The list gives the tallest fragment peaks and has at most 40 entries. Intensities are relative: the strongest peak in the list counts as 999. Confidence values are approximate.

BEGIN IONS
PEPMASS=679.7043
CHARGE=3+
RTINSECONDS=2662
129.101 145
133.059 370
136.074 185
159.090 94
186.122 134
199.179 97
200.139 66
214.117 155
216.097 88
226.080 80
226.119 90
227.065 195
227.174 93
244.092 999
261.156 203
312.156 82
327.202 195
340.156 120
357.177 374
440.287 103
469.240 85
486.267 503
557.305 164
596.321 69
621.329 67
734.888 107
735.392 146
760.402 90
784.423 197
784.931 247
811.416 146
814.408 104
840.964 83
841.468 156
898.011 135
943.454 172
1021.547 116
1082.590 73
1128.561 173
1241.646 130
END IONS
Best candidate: DQLIVNLLK[+57.0215]EEQAPQNK
Probability correct: 90%
PTMs: carbamidomethylation on K9
Elemental formula: C88H149N25O30
Source protein: L-lactate dehydrogenase A chain (Ldha, P06151)
Position in protein: 6-22
Protein's organism: Mus musculus
Neutral mass: 2036.091 Da
Peaks accounted for: b2 = 244.092; y4 = 486.267; b3 = 357.177; y13^2 iso1 = 784.931; y2 = 261.156; y13^2 = 784.423; internal IVN = 327.202; b2-NH3 = 227.065; y9 = 1128.561; y8 = 943.454; y5 = 557.305; y14^2 iso1 = 841.468; internal VN = 214.117; y12^2 iso1 = 735.392; y1-H2O = 129.101; internal VN-CO = 186.122; y10 = 1241.646; b3-NH3 = 340.156; y12^2 = 734.888; y7 = 814.408; internal LIVN = 440.287; internal LI-CO = 199.179; internal LI = 227.174; internal PQ = 226.119; a2 = 216.097; y4-NH3 = 469.240; y14^2 = 840.964; b2-H2O = 226.080; y10^2 = 621.329

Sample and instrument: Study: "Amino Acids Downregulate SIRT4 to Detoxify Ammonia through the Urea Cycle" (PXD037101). Sample from Mus musculus. Sample details: material: liver; extract: carbamyl-lysine peptide immunoenrichment. Digest: trypsin. Run on Orbitrap Fusion Lumos, fragmented with HCD.